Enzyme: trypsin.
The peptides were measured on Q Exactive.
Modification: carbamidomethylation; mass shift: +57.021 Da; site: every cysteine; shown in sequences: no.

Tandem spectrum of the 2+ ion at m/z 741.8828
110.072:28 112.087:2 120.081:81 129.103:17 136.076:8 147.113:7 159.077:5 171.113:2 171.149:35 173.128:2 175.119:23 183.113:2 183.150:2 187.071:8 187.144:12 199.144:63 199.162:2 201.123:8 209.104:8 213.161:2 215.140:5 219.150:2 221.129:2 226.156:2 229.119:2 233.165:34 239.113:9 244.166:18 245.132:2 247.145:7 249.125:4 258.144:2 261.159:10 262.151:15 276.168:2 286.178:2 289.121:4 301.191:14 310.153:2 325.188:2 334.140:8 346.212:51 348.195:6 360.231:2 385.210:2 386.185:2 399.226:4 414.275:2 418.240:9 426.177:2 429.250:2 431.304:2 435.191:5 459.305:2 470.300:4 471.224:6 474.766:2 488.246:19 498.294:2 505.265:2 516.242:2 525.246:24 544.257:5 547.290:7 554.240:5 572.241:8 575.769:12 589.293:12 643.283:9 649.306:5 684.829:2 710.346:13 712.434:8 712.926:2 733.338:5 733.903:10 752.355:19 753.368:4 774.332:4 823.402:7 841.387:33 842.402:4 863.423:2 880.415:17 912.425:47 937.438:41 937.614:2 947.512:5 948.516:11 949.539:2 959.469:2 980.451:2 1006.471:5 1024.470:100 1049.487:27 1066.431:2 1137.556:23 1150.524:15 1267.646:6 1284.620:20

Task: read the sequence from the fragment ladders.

A neutral mass of 1481.751 Da follows from the precursor at m/z 741.8828 with charge 2+.

y series from the C-terminal end, starting value H2O + H+ (19.018):
y1 175.119: +156.101 = R
y2 262.151: +87.032 = S
y4 488.246: +226.095 = a gap that may be E + P (this step gives no order)
y5 589.293: +101.047 = T
y6 752.355: +163.062 = Y
y7 823.402: +71.047 = A
y8 880.415: +57.013 = G
y9 937.438: +57.023 = G
y10 1024.470: +87.032 = S
y11 1137.556: +113.086 = L/I
y12 1284.620: +147.064 = F
The last y ion falls 198.14 short of MH+, which corresponds to perhaps V + V

b ladder (N-terminus first), start = proton (1.007):
b2 199.144: +198.137 = perhaps V + V
b3 346.212: +147.068 = F

That gives {198.137}FLSGGAYT{226.095}SR; these steps do not settle the rest. L is written for L/I.

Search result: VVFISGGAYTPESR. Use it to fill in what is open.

The gap of 198.137 is VV, calculated 198.137.
The gap of 226.095 is PE, calculated 226.095.
Its calculated mass is 1481.751 Da, and the precursor gives 1481.751.

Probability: 99%
Peak identities: R-17 immonium at 112.087, F immonium at 120.081, Y immonium at 136.076, a(2) at 171.149, internal IS-28 at 173.128, y(1) at 175.119, internal IS-18 at 183.113, b(2) at 199.144, internal IS at 201.123, internal VF-28 at 219.150, internal FI-28 at 233.165, internal VF at 247.145, internal ISG at 258.144, internal FI at 261.159, y(2) at 262.151, b(3) at 346.212, internal FIS at 348.195, internal VFI at 360.231, y(4)-17 at 471.224, y(4) at 488.246, y(5) at 589.293, y(6) at 752.355, y(7) at 823.402, y(8) at 880.415, y(9) at 937.438, y(10) at 1024.470, y(11) at 1137.556, y(12) at 1284.620